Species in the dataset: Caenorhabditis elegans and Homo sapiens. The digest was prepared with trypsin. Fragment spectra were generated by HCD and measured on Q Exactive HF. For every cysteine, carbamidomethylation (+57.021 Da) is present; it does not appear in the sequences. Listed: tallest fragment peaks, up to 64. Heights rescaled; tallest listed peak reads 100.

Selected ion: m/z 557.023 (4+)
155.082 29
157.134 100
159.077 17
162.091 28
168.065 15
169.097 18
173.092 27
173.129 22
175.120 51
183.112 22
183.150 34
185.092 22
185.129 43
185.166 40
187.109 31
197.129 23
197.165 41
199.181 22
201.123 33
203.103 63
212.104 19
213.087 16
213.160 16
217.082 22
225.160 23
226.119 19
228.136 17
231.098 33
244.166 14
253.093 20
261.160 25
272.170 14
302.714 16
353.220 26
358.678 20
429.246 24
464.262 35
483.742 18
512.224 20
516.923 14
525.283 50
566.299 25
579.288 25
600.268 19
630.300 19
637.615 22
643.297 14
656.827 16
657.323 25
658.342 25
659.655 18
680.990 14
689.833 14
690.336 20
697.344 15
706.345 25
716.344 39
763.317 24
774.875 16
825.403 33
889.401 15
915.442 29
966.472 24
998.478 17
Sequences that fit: {"ALLNNSHYLHM(ox)AQHDFAAR": "99%"}
Formula: C97H145N31O28S | Calculated mass: 2224.0596 Da | Explained intensity: 27% | Bonds covered: 9 of 18 | Protein: Dihydrolipoyl dehydrogenase, mitochondrial (dld-1, O17953) | Neutral mass: 2224.063 Da | Stretches of unproven order: A1-L2, N4-Y8, H10-M11, A12-Q13, F16-A18
Fragment matches: 175.120 (y1), 464.262 (y4), 579.288 (y5), 716.344 (y6), 358.678 (y6^2), 915.442 (y8), 600.268 (y10^2), 656.827 (y11^2), 643.297 (y16^3), 680.990 (y17^3), 185.129 (b2), 998.478 (y9-CH4SO), 157.134 (a2), 657.323 (y11^2+i)